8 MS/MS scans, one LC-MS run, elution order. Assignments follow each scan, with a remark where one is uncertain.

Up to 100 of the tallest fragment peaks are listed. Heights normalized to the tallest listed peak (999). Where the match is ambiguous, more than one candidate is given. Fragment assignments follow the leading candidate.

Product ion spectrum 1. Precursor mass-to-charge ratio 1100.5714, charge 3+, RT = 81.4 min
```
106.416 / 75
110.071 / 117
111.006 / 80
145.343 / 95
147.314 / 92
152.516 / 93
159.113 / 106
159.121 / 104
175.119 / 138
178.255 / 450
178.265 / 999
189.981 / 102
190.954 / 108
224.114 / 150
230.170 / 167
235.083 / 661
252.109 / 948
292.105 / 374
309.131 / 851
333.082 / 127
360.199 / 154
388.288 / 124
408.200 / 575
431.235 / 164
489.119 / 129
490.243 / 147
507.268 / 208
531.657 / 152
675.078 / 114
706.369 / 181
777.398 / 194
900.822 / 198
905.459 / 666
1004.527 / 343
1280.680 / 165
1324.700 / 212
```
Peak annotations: 110.071 = imm(H), 175.119 = y1, 224.114 = a2, 235.083 = b2-NH3, 252.109 = b2, 292.105 = b3-NH3, 309.131 = b3, 360.199 = y3, 408.200 = b4, 431.235 = y4, 490.243 = b5-NH3, 507.268 = b5, 706.369 = y7, 777.398 = y8, 905.459 = y10, 1004.527 = y11
Putative IDs:
1. NHGVVM(+15.99)PDANK(+304.21)ENTLNQLVGAAFGAAGQR | very likely, 85%
2. NHGVVMP(+15.99)DANK(+304.21)ENTLNQLVGAAFGAAGQR | long shot, 5%
The doubt is over which residue is modified.
Mods: oxidation on M6 and a TMTpro tag on K11 | Formula: C134[13C]7H228N42[15N]2O45S

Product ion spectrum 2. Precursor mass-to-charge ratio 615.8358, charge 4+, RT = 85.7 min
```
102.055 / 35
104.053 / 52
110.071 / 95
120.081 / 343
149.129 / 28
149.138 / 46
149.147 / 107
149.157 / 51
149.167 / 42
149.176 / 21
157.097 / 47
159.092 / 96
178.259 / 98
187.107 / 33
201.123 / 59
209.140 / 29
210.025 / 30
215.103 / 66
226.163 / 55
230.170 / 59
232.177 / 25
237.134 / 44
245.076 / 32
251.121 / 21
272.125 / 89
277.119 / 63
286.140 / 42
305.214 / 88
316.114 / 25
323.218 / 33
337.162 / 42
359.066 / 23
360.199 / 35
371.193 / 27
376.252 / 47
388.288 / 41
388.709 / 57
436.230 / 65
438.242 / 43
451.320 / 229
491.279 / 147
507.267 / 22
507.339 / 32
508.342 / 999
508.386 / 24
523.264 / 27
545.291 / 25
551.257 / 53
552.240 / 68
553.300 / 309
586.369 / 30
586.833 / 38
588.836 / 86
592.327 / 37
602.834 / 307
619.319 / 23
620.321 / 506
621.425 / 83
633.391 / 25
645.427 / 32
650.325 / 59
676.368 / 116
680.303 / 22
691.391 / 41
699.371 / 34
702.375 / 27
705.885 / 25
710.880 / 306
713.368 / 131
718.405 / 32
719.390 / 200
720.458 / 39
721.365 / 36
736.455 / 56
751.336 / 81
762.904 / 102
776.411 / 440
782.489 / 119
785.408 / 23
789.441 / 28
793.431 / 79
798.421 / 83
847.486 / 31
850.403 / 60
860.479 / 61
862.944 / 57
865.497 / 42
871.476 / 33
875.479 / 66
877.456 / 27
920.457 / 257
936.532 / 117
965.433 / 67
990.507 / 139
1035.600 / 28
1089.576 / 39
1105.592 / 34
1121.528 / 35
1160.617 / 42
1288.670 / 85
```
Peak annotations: 102.055 = imm(E), 110.071 = imm(H), 157.097 = int(VG), 187.107 = int(VD-CO), 209.140 = int(HV-CO), 215.103 = int(VD), 226.163 = y1++, 237.134 = int(HV), 245.076 = int(DE), 272.125 = int(GVD), 286.140 = int(EVG), 305.214 = intact tag, 316.114 = int(AED), 337.162 = int(AQH), 371.193 = int(VGVD), 376.252 = b1, 436.230 = int(VAQH), 451.320 = y1, 491.279 = b2, 508.342 = y2, 586.833 = y8++, 592.327 = a3, 620.321 = b3, 621.425 = y3, 691.391 = a4, 713.368 = b11++, 719.390 = b4, 736.455 = y4, 762.904 = b12++, 776.411 = b5, 793.431 = y12++, 798.421 = b13++, 847.486 = y5-H2O, 862.944 = b14++, 865.497 = y5, 871.476 = y14++, 875.479 = b6, 920.457 = b15++, 936.532 = y6, 990.507 = b7, 1035.600 = y7, 1089.576 = b8, 1160.617 = b9, 1288.670 = b10
Putative IDs:
1. (+304.21)-ADEVGVDVAQHVAEDLGK(+304.21) | near certain, 99%
Mods: a TMTpro tag on the N-terminus and a TMTpro tag on K18 | Formula: C94[13C]14H176N24[15N]4O36

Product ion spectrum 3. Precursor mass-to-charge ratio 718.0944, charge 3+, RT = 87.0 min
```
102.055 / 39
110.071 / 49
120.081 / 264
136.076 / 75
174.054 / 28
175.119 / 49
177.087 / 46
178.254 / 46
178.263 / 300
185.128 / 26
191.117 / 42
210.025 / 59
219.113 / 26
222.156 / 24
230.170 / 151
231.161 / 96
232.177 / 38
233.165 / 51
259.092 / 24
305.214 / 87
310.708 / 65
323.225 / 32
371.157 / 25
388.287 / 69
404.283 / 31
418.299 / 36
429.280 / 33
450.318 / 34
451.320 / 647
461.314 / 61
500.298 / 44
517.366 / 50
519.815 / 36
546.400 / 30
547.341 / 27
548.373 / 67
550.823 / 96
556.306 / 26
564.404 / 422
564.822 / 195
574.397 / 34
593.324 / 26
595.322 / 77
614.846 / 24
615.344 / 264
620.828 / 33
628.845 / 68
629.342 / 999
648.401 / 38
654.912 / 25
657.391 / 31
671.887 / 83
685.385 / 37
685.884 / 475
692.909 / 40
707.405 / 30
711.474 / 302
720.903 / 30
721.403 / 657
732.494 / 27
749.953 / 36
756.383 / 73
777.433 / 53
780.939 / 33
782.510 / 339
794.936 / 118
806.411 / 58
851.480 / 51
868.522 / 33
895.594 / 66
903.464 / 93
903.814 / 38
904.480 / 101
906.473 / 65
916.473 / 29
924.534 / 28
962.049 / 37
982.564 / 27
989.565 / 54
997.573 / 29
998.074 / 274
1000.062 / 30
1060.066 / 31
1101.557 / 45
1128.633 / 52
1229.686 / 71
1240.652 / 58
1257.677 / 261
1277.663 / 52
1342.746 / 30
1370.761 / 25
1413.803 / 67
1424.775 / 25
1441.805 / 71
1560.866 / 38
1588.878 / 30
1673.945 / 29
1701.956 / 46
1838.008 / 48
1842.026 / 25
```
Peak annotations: 102.055 = imm(E), 120.081 = imm(F), 185.128 = int(IA), 191.117 = int(AF-CO), 219.113 = int(AF), 231.161 = b1++, 259.092 = int(EE), 305.214 = intact tag, 451.320 = y1, 461.314 = b1, 500.298 = b6++, 546.400 = a2, 556.306 = b7-NH3++, 564.404 = y2, 564.822 = b7++, 574.397 = b2, 620.828 = b8-NH3++, 629.342 = b8++, 685.884 = b9++, 711.474 = y3, 721.403 = b10++, 780.939 = y11-H2O++, 782.510 = y4, 794.936 = b11++, 851.480 = b12++, 868.522 = b5-NH3, 895.594 = y5, 982.564 = b6-NH3, 1128.633 = b7, 1229.686 = a8, 1240.652 = b8-NH3, 1257.677 = b8, 1370.761 = b9, 1413.803 = a10, 1424.775 = b10-NH3, 1441.805 = b10, 1560.866 = y11-H2O, 1588.878 = b11, 1673.945 = y12-H2O, 1701.956 = b12
Putative IDs:
1. (+304.21)-RIES(-18.01)LNEEIAFLK(+304.21) | toss-up, 45%
2. (+304.21)-RIE(-18.01)SLNEEIAFLK(+304.21) | toss-up, 45%
The doubt is over which residue is modified.

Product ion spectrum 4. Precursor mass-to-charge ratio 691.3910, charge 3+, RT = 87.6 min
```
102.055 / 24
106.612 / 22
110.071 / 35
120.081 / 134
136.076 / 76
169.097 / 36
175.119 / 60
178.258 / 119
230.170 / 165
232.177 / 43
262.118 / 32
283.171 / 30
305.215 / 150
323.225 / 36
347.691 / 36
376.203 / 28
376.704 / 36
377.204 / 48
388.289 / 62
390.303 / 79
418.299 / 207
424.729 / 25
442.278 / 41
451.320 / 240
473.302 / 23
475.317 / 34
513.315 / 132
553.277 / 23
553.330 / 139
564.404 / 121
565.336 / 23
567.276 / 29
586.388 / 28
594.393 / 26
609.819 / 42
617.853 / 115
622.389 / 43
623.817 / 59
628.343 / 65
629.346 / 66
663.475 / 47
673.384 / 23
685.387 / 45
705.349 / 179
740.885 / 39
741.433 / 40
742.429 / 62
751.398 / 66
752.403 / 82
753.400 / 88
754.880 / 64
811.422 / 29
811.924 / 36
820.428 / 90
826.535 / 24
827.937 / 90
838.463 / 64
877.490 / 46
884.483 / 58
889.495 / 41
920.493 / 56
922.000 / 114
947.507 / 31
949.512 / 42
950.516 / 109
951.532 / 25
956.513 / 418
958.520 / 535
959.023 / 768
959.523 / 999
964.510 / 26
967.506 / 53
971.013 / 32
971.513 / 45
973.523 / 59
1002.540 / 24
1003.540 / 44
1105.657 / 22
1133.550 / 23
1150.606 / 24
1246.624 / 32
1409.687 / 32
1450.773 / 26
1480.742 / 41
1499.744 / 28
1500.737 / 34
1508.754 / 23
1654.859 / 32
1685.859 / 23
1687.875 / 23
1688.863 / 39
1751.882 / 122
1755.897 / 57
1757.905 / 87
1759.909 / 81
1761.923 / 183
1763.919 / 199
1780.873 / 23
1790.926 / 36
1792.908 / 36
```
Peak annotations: none
Putative IDs: unassigned

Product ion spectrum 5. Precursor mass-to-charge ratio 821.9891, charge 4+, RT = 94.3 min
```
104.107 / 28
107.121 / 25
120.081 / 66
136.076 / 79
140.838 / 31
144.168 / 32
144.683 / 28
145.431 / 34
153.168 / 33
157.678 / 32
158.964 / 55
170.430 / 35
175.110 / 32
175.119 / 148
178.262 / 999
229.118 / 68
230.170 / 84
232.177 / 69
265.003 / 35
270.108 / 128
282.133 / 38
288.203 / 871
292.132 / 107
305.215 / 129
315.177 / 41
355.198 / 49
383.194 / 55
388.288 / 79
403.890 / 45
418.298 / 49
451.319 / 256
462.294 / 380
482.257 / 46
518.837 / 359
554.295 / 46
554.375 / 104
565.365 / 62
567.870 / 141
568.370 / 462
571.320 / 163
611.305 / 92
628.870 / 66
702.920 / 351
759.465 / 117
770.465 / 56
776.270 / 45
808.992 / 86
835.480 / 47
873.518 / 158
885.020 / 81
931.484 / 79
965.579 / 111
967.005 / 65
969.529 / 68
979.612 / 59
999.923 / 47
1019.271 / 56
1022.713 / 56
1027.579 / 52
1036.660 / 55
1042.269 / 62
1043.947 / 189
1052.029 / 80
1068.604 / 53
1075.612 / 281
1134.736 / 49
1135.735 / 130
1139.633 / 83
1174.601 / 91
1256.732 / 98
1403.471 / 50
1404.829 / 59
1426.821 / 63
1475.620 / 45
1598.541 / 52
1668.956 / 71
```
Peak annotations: 175.119 = y1, 229.118 = int(DI), 270.108 = int(PGD), 288.203 = y2, 305.215 = intact tag, 383.194 = int(PGDI), 462.294 = b3++, 482.257 = int(PGDIV), 518.837 = b4++, 554.295 = y5-NH3, 568.370 = b5++, 571.320 = y5, 611.305 = int(PGDIVE), 628.870 = y9++, 702.920 = b8++, 759.465 = b9++, 770.465 = y12++, 808.992 = b10++, 873.518 = b11++, 965.579 = b13++, 999.923 = b21+++, 1036.660 = b4, 1075.612 = y18++, 1135.735 = b5, 1256.732 = y9, 1404.829 = b8, 1426.821 = y11, 1668.956 = y13
Putative IDs:
1. (+304.21)-AK(+304.21)DIVPGDIVEIAVGD(-18.01)K(+304.21)VPADIR | very likely, 85%
Mods: a TMTpro tag on the N-terminus, a TMTpro tag on K2, dehydration on D16 and a TMTpro tag on K17 | Formula: C130[13C]21H253N31[15N]6O42

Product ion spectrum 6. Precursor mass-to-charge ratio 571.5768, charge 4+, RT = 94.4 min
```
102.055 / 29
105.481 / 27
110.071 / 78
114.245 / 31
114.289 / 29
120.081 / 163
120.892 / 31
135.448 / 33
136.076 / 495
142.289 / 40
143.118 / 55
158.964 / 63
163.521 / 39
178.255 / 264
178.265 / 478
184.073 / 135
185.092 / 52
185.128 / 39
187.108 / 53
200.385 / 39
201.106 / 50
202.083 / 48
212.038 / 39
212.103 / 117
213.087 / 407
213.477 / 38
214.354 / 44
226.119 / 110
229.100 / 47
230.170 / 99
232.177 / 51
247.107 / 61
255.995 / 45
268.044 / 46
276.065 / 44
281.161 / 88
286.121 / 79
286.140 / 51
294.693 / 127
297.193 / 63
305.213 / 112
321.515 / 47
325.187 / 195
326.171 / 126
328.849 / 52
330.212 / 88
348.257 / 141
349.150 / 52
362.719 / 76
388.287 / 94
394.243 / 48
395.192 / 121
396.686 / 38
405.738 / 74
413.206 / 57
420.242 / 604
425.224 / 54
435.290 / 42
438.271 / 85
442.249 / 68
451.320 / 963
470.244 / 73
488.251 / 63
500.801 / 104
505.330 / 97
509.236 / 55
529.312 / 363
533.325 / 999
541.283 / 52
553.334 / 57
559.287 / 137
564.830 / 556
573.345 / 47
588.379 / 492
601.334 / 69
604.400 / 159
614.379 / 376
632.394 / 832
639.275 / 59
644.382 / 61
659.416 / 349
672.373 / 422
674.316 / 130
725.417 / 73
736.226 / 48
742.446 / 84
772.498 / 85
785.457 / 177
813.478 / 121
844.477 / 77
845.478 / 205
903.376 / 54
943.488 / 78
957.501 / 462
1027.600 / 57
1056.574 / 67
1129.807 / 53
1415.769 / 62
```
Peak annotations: 110.071 = imm(H), 136.076 = imm(Y), 226.119 = int(AGP), 286.121 = int(GPM), 286.140 = int(IGD), 294.693 = y2++, 297.193 = a3, 305.213 = intact tag, 325.187 = b3, 330.212 = y3++, 438.271 = b4, 451.320 = y1, 488.251 = int(PNIY), 500.801 = y6++, 529.312 = y7++, 559.287 = int(PNIYA), 564.830 = y8++, 588.379 = y2, 601.334 = b5, 659.416 = y3, 672.373 = b6, 772.498 = y4, 785.457 = b7, 957.501 = b9, 1056.574 = b10
Putative IDs:
1. IPNIYAIGDVVAGPMLAHK(+304.21) | near certain, 99%
Mods: a TMTpro tag on K19 | Formula: C99[13C]7H172N24[15N]2O27S

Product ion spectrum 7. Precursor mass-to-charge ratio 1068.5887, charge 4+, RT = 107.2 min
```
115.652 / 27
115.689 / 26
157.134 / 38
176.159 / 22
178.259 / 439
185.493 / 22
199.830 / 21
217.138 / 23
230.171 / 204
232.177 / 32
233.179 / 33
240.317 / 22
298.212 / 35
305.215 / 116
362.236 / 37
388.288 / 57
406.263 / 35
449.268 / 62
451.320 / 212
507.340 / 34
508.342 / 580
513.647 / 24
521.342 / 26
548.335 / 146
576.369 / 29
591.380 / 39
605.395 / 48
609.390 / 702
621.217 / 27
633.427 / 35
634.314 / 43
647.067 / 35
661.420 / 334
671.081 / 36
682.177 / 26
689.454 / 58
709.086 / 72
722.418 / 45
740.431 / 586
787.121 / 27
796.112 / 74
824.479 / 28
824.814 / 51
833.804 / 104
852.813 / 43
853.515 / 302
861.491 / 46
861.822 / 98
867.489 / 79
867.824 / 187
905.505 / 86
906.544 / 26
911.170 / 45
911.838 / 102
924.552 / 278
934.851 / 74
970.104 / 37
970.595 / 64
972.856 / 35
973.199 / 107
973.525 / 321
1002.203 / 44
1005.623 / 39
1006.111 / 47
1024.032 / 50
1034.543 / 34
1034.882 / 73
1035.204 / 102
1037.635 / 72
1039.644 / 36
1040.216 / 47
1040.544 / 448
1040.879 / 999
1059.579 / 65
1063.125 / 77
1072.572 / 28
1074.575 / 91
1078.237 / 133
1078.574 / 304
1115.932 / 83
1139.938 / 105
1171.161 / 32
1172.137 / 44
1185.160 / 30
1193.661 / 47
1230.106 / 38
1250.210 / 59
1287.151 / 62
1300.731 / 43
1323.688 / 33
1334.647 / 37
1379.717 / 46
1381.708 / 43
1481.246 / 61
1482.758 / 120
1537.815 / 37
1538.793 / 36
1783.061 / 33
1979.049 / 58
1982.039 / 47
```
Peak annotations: 298.212 = int(LLA), 305.215 = intact tag, 362.236 = b1, 449.268 = b2, 451.320 = y1, 508.342 = y2, 548.335 = b3, 591.380 = y3-H2O, 609.390 = y3, 633.427 = a4, 647.067 = b10+++, 661.420 = b4, 709.086 = b12+++, 722.418 = y4-H2O, 740.431 = y4, 796.112 = b14+++, 833.804 = b15+++, 853.515 = y5, 867.489 = b16+++, 867.824 = b16+++ M+1, 906.544 = y6-H2O, 911.170 = b17+++, 924.552 = y6, 934.851 = b18+++, 973.199 = b19+++, 973.525 = b19+++ M+1, 1002.203 = b20+++, 1037.635 = y7, 1040.544 = b21+++, 1040.879 = b21+++ M+1, 1063.125 = b12++, 1074.575 = b8, 1078.237 = b22+++, 1078.574 = b22+++ M+1, 1115.932 = b23+++, 1185.160 = b14-NH3++, 1193.661 = b14++, 1250.210 = b15++, 1300.731 = b16++
Putative IDs:
1. (+304.21)-GSVLPNSDK(+304.21)K(+304.21)ADC(+57.02)TITMADSDLLALMTGK(+304.21) selected as M+2 | near certain, 99%
Mods: a TMTpro tag on the N-terminus, a TMTpro tag on K9, a TMTpro tag on K10, carbamidomethylation on C13 and a TMTpro tag on K29 | Formula: C159[13C]28H318N38[15N]8O58S3

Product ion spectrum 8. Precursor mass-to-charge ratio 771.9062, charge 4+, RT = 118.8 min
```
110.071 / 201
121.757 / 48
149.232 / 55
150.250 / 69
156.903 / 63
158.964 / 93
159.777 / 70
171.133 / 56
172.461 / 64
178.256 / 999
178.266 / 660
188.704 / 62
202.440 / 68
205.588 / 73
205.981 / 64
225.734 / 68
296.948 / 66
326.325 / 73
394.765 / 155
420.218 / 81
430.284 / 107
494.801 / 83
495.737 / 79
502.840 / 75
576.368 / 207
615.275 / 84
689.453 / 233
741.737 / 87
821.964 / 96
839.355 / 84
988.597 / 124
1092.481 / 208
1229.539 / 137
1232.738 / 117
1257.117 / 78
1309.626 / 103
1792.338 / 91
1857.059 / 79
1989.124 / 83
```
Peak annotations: 110.071 = imm(H), 420.218 = y4, 576.368 = b3, 615.275 = y11++, 689.453 = b4, 821.964 = b13++, 988.597 = b7, 1092.481 = y10, 1229.539 = y11
Putative IDs:
1. (+304.21)-SIALVAEMIHTATLVHDDVIDDASSR selected as M+1 | very likely, 90%
Mods: a TMTpro tag on the N-terminus | Formula: C126[13C]7H220N34[15N]2O45S

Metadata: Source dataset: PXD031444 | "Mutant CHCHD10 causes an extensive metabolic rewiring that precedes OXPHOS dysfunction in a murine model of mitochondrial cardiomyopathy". The sample originates from Mus musculus. Conditions of this sample: material: heart. The peptides come from proteins digested with trypsin. The fragmentation method was HCD, and the measurements were made on Orbitrap Fusion Lumos.